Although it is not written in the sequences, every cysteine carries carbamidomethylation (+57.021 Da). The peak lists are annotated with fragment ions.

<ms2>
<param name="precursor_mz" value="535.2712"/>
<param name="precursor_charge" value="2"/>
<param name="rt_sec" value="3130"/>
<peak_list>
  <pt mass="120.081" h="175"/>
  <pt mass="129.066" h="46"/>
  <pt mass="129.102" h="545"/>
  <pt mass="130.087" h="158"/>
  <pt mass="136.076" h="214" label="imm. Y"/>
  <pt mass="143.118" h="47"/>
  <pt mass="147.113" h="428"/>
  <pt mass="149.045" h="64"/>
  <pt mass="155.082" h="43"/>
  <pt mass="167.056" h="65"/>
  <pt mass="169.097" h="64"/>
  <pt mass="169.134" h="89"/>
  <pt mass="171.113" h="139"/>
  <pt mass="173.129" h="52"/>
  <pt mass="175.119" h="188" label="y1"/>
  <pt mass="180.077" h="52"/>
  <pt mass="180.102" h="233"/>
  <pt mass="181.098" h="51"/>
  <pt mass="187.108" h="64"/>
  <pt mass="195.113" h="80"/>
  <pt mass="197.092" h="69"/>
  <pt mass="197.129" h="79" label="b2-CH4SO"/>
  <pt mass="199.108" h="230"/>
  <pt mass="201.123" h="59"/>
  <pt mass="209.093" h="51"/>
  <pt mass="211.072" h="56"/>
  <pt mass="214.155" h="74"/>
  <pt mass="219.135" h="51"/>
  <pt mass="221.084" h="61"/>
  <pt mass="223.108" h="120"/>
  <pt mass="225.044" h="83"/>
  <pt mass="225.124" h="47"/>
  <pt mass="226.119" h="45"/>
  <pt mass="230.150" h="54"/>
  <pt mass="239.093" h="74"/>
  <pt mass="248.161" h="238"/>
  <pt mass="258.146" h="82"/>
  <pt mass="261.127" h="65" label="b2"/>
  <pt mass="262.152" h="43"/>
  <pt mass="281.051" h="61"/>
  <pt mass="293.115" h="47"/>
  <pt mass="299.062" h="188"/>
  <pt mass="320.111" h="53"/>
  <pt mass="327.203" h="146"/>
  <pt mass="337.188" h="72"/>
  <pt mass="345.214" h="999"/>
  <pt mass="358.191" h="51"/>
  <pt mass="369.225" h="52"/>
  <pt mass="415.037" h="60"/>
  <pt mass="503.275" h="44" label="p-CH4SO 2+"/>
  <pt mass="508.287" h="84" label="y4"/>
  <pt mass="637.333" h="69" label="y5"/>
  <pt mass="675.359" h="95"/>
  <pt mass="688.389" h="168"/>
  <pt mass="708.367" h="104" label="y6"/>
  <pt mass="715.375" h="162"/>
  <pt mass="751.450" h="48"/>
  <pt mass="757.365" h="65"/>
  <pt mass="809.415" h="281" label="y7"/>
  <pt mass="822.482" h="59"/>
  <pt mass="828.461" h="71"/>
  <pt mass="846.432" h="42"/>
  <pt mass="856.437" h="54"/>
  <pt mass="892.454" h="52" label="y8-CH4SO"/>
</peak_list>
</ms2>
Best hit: IM[Oxidation]TAEGLYR
Assignment confidence: 90%
Modified residues: oxidation on M2
Monoisotopic mass: 1068.5274 Da
Explained intensity: 16%
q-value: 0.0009
Source protein: Proto-oncogene vav (VAV1, P15498)
Order not fixed by the main ion series: I1-M2, G6-Y8

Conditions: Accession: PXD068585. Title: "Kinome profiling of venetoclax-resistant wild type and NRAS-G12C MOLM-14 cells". organism=Homo sapiens. Sample conditions: strain: MOLM-14; material: cells; genotype: NRAS G12C; extract: multiplexed kinase inhibitor bead enrichment. Digestion of the proteins employed trypsin. Data were collected with HCD fragmentation on Q Exactive HF.